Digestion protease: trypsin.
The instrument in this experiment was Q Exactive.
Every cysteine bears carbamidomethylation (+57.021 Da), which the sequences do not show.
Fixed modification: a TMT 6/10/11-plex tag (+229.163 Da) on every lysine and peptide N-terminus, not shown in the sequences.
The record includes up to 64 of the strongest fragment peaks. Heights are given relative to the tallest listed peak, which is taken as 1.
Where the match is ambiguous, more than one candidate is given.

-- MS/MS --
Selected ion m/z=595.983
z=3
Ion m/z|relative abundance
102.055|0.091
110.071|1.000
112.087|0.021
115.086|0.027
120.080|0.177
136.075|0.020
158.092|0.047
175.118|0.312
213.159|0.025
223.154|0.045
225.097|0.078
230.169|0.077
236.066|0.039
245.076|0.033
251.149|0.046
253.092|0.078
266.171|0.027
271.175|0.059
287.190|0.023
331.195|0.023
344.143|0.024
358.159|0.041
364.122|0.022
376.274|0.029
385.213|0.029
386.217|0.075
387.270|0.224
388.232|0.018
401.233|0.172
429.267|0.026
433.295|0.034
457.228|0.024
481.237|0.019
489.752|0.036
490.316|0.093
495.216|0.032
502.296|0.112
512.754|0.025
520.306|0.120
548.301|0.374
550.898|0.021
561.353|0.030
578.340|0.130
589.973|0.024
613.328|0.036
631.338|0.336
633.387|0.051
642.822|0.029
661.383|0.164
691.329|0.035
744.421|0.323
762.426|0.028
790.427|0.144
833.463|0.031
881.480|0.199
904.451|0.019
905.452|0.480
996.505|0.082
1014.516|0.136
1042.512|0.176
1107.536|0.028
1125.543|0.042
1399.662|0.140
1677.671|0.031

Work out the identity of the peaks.
102.055 (immonium E); 110.071 (immonium H); 112.087 (immonium R-NH3); 120.080 (immonium F); 158.092 (y1-NH3); 175.118 (y1); 213.159 (int VL); 223.154 (int HL-CO); 225.097 (int DH-CO); 230.169 (whole tag); 245.076 (int ED); 251.149 (int HL); 253.092 (int DH); 271.175 (y2-NH3); 287.190 (b1); 344.143 (int EDV); 358.159 (int LED); 387.270 (y3); 401.233 (b2); 457.228 (int LEDV); 489.752 (y8-H2O^2); 495.216 (int LEDH); 502.296 (y4); 512.754 (b7-H2O^2); 520.306 (a3); 548.301 (b3); 589.973 (prec-H2O^3); 613.328 (y5-H2O); 631.338 (y5); 633.387 (a4); 642.822 (b9^2); 661.383 (b4); 691.329 (b10-H2O^2); 744.421 (y6); 762.426 (a5); 790.427 (b5); 881.480 (y7); 905.452 (b6); 996.505 (y8); 1014.516 (a7); 1042.512 (b7); 1107.536 (y9-H2O); 1125.543 (y9); 1399.662 (b10)

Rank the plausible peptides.
GNFLEDHLEDVLR
Certainty: 99%

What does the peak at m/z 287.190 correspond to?
Ion: b1. m/z: 287.190. Corresponds to the first residue (G), charge 1+.

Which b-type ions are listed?
b1, b2, b3, b4, b5, b6, b7, b9 and b10.

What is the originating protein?
Protein kinase domain-containing protein (NEMVEDRAFT_v1g217379, A7STS1), residues 76 to 88 (not unique: other genes encoding it, 1).